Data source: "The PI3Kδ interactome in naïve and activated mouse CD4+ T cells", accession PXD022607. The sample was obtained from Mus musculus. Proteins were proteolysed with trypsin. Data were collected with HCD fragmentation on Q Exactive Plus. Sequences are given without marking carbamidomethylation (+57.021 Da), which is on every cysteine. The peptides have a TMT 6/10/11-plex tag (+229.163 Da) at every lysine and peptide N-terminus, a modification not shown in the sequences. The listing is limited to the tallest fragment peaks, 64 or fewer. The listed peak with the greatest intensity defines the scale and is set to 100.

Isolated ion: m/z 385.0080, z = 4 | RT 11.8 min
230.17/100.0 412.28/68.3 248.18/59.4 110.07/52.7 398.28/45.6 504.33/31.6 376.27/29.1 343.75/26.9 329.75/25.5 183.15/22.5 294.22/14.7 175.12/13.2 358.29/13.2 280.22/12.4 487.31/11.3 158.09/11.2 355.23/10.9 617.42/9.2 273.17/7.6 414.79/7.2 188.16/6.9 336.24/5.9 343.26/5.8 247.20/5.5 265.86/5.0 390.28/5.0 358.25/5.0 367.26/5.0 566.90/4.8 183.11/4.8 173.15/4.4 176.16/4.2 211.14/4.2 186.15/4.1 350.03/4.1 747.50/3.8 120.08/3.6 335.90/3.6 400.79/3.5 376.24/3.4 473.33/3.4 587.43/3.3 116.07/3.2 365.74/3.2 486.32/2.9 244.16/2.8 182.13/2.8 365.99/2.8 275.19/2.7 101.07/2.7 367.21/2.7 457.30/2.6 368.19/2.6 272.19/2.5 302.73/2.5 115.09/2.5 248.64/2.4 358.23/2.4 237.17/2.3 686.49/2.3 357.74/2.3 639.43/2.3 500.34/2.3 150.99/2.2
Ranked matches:
1) KVHPLQK 0.99
Modified residues: only the fixed ones; Formula: C63[13C]12H128N15[15N]3O15; Source protein: Protein mono-ADP-ribosyltransferase PARP14 (Parp14, Q2EMV9); Position in protein: 615-621
Fragment ions: imm. Q (101.07) | imm. H (110.07) | tag ion (230.17) | y2-NH3(2+) (244.16) | b3(3+) (275.19) | b1(2+) (294.22) | b2(2+) (343.75) | y4(2+) (357.74) | y1 (376.27) | b3(2+) (412.28) | y2-H2O (486.32) | y2-NH3 (487.31) | y2 (504.33) | b1 (587.43) | y3 (617.42) | b2 (686.49)